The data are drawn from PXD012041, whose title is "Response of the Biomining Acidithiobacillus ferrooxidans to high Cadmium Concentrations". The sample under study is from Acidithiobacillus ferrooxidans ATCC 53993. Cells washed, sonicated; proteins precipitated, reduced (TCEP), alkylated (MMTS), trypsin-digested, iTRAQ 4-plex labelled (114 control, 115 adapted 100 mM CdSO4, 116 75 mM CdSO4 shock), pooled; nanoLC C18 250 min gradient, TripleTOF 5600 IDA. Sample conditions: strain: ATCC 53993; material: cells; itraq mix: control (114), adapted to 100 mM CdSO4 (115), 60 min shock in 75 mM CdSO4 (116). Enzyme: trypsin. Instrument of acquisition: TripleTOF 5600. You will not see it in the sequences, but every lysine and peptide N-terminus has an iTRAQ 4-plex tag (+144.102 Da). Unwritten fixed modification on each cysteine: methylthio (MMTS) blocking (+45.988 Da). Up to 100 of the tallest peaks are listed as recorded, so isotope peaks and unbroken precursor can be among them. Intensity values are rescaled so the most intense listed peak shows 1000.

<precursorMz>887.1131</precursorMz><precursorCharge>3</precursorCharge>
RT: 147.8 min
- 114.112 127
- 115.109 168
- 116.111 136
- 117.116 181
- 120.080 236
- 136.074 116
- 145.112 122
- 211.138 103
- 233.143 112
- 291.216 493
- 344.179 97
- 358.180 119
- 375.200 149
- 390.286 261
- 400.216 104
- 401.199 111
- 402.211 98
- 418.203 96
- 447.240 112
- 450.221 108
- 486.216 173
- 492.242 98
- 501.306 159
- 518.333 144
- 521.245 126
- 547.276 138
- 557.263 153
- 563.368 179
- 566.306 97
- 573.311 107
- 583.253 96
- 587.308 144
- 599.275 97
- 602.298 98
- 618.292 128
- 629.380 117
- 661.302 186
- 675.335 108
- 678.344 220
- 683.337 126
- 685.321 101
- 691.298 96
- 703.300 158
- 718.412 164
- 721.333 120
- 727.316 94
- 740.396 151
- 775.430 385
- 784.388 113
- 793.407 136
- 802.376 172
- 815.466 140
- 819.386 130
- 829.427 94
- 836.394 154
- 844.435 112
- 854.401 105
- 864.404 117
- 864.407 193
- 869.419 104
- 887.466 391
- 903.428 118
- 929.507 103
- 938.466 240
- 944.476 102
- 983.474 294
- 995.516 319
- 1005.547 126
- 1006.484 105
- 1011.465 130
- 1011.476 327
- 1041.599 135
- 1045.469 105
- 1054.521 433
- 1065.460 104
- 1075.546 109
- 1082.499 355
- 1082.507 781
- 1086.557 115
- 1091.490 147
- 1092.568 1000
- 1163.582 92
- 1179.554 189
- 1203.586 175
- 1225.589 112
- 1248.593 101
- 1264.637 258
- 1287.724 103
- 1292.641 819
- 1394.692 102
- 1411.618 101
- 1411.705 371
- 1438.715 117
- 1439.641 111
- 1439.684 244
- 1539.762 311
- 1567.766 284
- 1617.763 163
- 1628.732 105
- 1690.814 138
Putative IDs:
1) FDRDWFAPLFQPGYGAEQVK (high, 99%)
Formula: C121[13C]6H179N29[15N]2O32
Precursor mass error: -11.3 ppm
Intensity explained: 48%
Protein: Stringent starvation protein A (DN052_07095, A0A2W1K6Y4)
Position in protein: 106-125
Taxon: Acidithiobacillus ferrooxidans
Observed mass: 2658.317 Da
Order taken from the database: F1-W5, G13-Y14, A16-E17
Annotation: 114.11 reporter; 115.11 reporter; 116.11 reporter; 117.12 reporter; 120.08 immonium F; 136.07 immonium Y; 291.22 y1; 390.29 y2; 501.31 y3-NH3; 518.33 y3; 602.30 y10-NH3^2; 629.38 y4-H2O; 661.30 b4-NH3; 675.34 y11-H2O^2; 718.41 y5; 775.43 y6; 784.39 b11^2; 864.41 b5; 983.47 a6; 995.52 y8; 1011.48 b6; 1065.46 b7-NH3; 1075.55 y9-NH3; 1082.51 b7; 1092.57 y9; 1179.55 b8; 1203.59 y10-NH3; 1292.64 b9; 1411.71 a10; 1439.68 b10; 1539.76 a11; 1567.77 b11